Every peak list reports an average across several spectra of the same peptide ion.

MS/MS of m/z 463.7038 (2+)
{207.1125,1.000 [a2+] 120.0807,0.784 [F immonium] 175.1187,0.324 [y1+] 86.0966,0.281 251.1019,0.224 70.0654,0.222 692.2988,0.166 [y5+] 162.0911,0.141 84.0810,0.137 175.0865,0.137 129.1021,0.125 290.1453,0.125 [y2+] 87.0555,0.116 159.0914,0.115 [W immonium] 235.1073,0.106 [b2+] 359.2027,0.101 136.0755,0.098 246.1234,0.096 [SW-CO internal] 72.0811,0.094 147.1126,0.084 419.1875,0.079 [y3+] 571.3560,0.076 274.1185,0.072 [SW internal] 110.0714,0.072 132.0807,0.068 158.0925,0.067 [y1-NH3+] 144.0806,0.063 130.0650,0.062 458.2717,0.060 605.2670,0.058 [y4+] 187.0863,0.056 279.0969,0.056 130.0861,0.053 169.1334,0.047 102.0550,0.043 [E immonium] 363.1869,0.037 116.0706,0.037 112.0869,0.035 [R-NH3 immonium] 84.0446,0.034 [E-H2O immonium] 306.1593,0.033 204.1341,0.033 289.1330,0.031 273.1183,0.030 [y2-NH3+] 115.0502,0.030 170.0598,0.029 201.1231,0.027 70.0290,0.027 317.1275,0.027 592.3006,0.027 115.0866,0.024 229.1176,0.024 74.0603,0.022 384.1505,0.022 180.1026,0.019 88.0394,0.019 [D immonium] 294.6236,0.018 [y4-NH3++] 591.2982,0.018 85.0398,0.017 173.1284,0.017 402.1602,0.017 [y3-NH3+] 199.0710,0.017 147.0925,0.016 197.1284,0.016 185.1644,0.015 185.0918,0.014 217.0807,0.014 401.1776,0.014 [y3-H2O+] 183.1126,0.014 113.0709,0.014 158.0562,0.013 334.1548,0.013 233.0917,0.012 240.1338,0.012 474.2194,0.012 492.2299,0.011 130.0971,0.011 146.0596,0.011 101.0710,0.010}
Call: SFSWEDR, 99%
Elemental formula: C41H55N11O14
Calculated monoisotopic mass: 925.3930 Da
Explained intensity: 51%
Bond coverage: 5 of 6
Residues the ladder does not order: S1-F2

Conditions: Taxon: Escherichia coli. Tandem mass spectra were obtained by HCD.